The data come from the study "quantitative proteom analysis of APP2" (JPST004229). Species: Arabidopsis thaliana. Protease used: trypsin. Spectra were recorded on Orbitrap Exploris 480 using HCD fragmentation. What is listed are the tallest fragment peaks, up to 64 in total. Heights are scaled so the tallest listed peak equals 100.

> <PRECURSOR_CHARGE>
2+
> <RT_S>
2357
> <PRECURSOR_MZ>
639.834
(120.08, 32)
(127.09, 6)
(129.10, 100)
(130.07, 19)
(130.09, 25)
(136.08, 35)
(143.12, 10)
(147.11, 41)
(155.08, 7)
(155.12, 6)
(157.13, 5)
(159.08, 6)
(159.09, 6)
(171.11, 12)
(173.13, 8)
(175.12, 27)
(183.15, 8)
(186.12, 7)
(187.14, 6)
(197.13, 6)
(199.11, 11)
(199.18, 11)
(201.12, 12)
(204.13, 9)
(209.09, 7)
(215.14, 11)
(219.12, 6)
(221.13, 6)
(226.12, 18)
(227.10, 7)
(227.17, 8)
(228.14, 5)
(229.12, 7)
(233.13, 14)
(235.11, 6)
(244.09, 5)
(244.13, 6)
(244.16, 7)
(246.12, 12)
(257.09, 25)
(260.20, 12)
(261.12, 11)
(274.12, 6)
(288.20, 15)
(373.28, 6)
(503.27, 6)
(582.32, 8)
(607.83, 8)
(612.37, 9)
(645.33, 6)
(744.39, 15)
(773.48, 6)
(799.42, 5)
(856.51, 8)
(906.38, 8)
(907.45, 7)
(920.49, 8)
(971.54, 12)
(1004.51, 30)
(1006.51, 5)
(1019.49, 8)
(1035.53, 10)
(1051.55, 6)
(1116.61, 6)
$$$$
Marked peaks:
- 147.11: y1 +K
- 260.20: y2 +L
- 373.28: y3 +L
- 773.48: y7
- 1035.53: y9 +DM[Oxidation]
- 582.32: y10^2+ +K
- 244.13: b2 +DK
- 906.38: b8
- 129.10: y1-H2O
- 130.09: y1-NH3
- 856.51: y8-CH4SO
- 971.54: y9-CH4SO
- 226.12: b2-H2O
- 227.10: b2-NH3
Possible peptides: {"DKDM[Oxidation]TLGELLK": "very strong"}
PTMs: oxidation on M4 | Monoisotopic mass: 1277.6537 Da | Intensity explained: 34% | Bond coverage: 6 of 10 | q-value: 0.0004 | Observed mass: 1277.653 Da